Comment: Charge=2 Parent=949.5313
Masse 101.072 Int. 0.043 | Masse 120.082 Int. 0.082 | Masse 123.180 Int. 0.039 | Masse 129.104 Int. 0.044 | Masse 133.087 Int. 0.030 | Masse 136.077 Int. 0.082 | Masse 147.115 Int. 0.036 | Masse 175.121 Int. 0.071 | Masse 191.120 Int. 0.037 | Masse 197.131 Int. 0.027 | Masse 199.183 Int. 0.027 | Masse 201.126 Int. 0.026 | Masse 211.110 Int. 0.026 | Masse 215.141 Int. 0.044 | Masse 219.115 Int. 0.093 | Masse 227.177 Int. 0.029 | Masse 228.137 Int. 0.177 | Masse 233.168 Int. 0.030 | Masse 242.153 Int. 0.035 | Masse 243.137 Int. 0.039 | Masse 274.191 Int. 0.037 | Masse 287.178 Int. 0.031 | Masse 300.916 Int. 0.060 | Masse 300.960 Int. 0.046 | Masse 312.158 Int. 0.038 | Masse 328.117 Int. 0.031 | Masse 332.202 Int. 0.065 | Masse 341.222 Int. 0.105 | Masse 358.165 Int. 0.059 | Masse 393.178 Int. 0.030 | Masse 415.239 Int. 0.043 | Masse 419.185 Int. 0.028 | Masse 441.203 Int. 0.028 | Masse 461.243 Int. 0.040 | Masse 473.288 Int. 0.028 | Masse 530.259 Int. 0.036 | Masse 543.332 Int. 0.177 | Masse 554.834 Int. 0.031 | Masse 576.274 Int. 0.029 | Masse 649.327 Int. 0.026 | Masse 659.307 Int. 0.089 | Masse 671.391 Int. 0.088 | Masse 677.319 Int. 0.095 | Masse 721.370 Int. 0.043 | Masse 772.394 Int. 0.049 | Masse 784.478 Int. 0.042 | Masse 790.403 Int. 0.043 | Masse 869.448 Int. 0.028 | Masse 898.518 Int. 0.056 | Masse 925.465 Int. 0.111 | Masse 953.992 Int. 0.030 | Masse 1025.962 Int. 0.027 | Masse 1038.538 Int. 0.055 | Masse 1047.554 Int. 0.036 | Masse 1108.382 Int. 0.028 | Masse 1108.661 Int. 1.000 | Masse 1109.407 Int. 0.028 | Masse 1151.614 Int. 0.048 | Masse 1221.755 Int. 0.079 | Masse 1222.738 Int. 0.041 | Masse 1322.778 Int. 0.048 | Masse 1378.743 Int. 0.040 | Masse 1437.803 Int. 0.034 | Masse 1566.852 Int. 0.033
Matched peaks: {"175.121": "y1", "274.191": "y2", "543.332": "y5", "671.391": "y6", "784.478": "y7", "898.518": "y8", "1108.661": "y10", "554.834": "y10^2+", "1221.755": "y11", "1322.778": "y12", "1437.803": "y13", "1566.852": "y14", "219.115": "b2", "332.202": "b3", "461.243": "b4", "576.274": "b5", "677.319": "b6", "790.403": "b7", "659.307": "b6-H2O", "772.394": "b7-H2O", "869.448": "b8-H2O", "191.120": "a2", "649.327": "a6", "197.131": "internal-TL-H2O", "201.126": "internal-TV", "215.141": "internal-TL", "228.137": "internal-LN", "242.153": "internal-IQ", "243.137": "internal-IE", "341.222": "internal-LNI", "358.165": "internal-IED", "101.072": "immonium Q", "120.082": "immonium F"}
Proposed peptide: AFIEDTLPLNIQPATVR
Probability: 0.99
Modifications: none | Elemental formula: C86H140N22O26 | Calculated monoisotopic mass: 1897.0309 Da | Error: +9.0 ppm | Intensity explained: 70% | Neutral mass: 1897.048 Da | Peptide ends: one end was not made by the enzyme

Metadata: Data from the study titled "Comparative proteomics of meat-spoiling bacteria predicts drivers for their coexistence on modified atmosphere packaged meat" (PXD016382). Conditions of this sample: material: bacterial cells; medium: meat simulation medium; time: exponential growth phase. The digest was prepared with trypsin. MS instrument: Q Exactive HF-X | fragmentation: HCD.